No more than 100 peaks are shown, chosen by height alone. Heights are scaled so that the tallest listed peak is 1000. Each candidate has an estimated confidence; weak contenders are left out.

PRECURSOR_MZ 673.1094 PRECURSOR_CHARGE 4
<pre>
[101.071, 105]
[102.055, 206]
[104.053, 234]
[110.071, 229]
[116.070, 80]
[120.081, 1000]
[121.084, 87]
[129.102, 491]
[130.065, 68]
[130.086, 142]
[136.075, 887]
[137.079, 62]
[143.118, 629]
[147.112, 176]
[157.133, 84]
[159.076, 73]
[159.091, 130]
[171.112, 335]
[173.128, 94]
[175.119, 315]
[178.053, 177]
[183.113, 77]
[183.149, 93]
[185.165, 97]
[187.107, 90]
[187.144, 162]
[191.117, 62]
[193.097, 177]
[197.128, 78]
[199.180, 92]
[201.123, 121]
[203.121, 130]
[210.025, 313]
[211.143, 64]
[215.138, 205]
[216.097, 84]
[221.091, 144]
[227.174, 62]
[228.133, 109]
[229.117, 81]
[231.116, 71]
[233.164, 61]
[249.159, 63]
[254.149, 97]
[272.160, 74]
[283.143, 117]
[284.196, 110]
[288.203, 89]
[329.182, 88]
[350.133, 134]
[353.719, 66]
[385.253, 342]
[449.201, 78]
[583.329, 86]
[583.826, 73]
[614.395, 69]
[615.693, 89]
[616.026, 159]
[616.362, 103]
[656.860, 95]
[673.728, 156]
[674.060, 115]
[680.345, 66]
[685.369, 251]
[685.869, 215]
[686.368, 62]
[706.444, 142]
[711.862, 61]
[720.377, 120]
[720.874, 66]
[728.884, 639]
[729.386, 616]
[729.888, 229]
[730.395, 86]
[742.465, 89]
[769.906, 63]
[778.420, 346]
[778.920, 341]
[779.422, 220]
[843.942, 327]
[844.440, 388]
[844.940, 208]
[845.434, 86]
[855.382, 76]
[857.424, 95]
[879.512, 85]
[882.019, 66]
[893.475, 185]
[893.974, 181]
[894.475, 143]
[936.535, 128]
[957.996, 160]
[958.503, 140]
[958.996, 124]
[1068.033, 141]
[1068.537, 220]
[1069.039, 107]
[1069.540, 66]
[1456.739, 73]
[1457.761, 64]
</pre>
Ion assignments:
175.119,y1 +R
288.203,y2 +L
385.253,y3 +P
614.395,y5 +TK
742.465,y6 +Q
879.512,y7 +H
936.535,y8 +G
583.329,y10(2+) +TQ
656.860,y11(2+) +F
685.369,y12(2+) +G
728.884,y13(2+) +S
778.420,y14(2+) +V
843.942,y15(2+) +M
893.475,y16(2+) +V
957.996,y17(2+) +E
1068.033,y19(2+) +GY
171.112,b2 +GL
284.196,b3 +I
720.377,y13-17(2+)
769.906,y14-17(2+)
143.118,a2
159.076,internal TG
183.149,internal PL-28
187.107,internal VS
187.144,internal IT-28
193.097,internal GY-28
197.128,internal IT-18
199.180,internal LI-28
201.123,internal EV-28
203.121,internal VM-28
211.143,internal PL
215.138,internal IT
221.091,internal GY
227.174,internal LI
228.133,internal GIG
229.117,internal EV
231.116,internal VM
254.149,internal ITG-18
272.160,internal ITG
329.182,internal TGIG
350.133,internal GYE
449.201,internal GYEV
101.071,imm. Q
102.055,imm. E
104.053,imm. M
110.071,imm. H
120.081,imm. F
136.075,imm. Y
121.084,imm. F M+1
137.079,imm. Y M+1
583.826,y10(2+) M+1
685.869,y12(2+) M+1
686.368,y12(2+) M+2
720.874,y13-17(2+) M+1
729.386,y13(2+) M+1
729.888,y13(2+) M+2
730.395,y13(2+) M+3
778.920,y14(2+) M+1
779.422,y14(2+) M+2
844.440,y15(2+) M+1
844.940,y15(2+) M+2
845.434,y15(2+) M+3
893.974,y16(2+) M+1
894.475,y16(2+) M+2
958.503,y17(2+) M+1
958.996,y17(2+) M+2
1068.537,y19(2+) M+1
1069.039,y19(2+) M+2
1069.540,y19(2+) M+3
Best match: GLITGIGYEVMVSGFTQGHQTKPLR
ID confidence: near certain, 99%
Alternative assignments: none
Chemical formula: C120H193N33O35S | Theoretical neutral mass: 2688.4058 Da | Precursor mass error: +1.0 ppm | Matched intensity: 78% | Bonds covered: 18 of 24 | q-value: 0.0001 | Organism: Homo sapiens | Residues whose order the peaks leave open: G1-L2, T4-I6, G7-Y8, T16-Q17, T21-K22

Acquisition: The study's record names Homo sapiens and Mus musculus. The sample: material: iPSC-derived cardiomyocytes; time: day 13 of differentiation; extract: mitochondria-enriched protein extract. Proteins were proteolysed with trypsin. Recorded on Q Exactive.